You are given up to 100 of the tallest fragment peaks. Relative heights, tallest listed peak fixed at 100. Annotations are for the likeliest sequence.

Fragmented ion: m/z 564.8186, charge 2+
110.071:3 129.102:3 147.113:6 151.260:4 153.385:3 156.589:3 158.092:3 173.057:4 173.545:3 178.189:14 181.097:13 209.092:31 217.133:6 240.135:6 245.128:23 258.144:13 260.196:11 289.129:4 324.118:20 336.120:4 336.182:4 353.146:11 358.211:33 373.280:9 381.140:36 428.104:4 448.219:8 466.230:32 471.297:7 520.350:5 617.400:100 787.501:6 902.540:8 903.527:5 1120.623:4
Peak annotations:
147.113 y1 +K
260.196 y2 +L
373.280 y3 +I
520.350 y4 +F
617.400 y5 +P
787.501 y7 +GI
902.540 y8 +D
129.102 y1-H2O
209.092 b2-H2O
324.118 b3-H2O
381.140 b4-H2O
173.057 int DG
217.133 int PF-CO
245.128 int PF
358.211 int IPF
471.297 int IPFI
Putative peptide: EPDGIPFILK 0.99
Share of listed intensity explained: 69%

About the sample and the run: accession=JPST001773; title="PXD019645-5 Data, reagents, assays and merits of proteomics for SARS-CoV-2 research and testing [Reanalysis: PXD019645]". Deep-scale proteomes of cell line models used in SARS-CoV-2 research (Calu-3, Caco-2, ACE2-transfected A549, Vero E6) and proteome changes upon viral infection of Vero E6 cells, reanalysed here. The sample was digested using trypsin. The instrument used was Orbitrap Fusion Lumos.